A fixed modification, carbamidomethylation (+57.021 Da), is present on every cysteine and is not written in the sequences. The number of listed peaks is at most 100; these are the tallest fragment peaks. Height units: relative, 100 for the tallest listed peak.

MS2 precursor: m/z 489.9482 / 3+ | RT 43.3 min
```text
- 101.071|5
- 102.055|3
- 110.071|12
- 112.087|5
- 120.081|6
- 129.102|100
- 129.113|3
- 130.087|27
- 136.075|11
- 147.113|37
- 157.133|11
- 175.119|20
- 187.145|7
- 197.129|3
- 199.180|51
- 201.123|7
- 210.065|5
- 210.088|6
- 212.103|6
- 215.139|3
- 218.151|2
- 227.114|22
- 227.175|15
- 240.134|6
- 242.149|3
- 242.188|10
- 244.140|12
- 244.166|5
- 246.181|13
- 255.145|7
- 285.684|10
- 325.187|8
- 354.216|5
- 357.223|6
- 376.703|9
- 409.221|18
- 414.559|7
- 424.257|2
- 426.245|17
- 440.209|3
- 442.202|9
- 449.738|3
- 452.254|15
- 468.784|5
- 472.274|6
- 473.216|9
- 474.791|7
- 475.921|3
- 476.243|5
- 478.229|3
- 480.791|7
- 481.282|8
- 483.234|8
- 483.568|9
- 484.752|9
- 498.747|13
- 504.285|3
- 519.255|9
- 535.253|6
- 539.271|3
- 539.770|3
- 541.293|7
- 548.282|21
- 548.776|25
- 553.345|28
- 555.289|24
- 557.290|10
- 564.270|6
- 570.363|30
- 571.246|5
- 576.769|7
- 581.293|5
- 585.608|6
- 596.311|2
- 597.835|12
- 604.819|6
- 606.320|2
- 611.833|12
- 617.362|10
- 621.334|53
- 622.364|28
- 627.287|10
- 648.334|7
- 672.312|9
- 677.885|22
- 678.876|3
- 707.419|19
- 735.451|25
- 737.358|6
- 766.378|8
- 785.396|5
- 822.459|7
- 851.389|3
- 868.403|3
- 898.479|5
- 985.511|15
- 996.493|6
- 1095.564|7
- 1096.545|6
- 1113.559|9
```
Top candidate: ILKQYDHPNIVK [99%]
Molecular formula: C68H110N18O18
Precursor error: -1.2 ppm
Explained intensity: 54%
Bond coverage: 9 of 11
From protein: Tyrosine-protein kinase Fer (FER, P16591)
Protein positions: 611-622
Species: Homo sapiens
Measured neutral mass: 1466.823 Da
Stretches of unproven order: Y5-D6, P8-N9
Ion assignments: 129.102 = y1-H2O+, 621.334 = y10++, 199.180 = a2+, 147.113 = y1+, 570.363 = y5+, 130.087 = y1-NH3+, 548.776 = y9-NH3++, 555.289 = b9++, 677.885 = y11++, 548.282 = y9-H2O++, 707.419 = y6+, 985.511 = y8+, 452.254 = y11+++, 227.175 = b2+, 246.181 = y2+, 110.071 = H immonium, 611.833 = b10++, 136.075 = Y immonium, 285.684 = y5++, 557.290 = y9++, 242.188 = int. LK, 484.752 = y8-NH3++, 1113.559 = y9+, 325.187 = int. PNI, 414.559 = y10+++, 1095.564 = y9-H2O+, 212.103 = int. PN, 535.253 = int. KQYD, 1096.545 = y9-NH3+, 898.479 = b7+, 101.071 = Q immonium, 354.216 = y6++, 449.738 = b7++, 424.257 = int. PNIV

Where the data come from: Sample: Homo sapiens. Experimental condition: material: cultured breast cancer cells. Protease for the digest: trypsin. Fragmentation used: HCD.